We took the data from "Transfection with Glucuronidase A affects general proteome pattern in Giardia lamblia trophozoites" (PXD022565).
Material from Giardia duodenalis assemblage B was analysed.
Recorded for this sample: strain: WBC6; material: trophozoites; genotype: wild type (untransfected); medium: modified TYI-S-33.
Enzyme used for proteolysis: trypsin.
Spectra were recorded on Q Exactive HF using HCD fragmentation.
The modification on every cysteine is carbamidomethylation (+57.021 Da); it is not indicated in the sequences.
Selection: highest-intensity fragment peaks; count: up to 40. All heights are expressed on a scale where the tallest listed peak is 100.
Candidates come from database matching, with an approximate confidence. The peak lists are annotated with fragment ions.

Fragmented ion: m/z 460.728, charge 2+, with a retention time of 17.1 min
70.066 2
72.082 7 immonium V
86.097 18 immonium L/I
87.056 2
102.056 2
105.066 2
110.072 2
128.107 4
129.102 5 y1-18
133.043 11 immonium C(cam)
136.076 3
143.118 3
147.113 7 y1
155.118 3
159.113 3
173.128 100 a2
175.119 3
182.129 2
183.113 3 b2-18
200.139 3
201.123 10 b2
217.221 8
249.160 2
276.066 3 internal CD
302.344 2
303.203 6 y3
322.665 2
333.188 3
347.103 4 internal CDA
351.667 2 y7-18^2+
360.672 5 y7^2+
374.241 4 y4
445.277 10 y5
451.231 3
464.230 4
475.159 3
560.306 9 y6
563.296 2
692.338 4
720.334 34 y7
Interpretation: SICDAAGVK, probability 0.99
Modifications: only the fixed ones
Formula: C37H65N11O14S
Share of listed intensity explained: 78%
Bond coverage: 6 of 8
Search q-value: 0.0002
Protein match: LSU ribosomal protein L12AE/P1B (QR46_0344, A0A132NZY7)
Position in protein: 29-37
Protein's organism: Giardia duodenalis
Order not fixed by the main ion series: S1-I2, G7-V8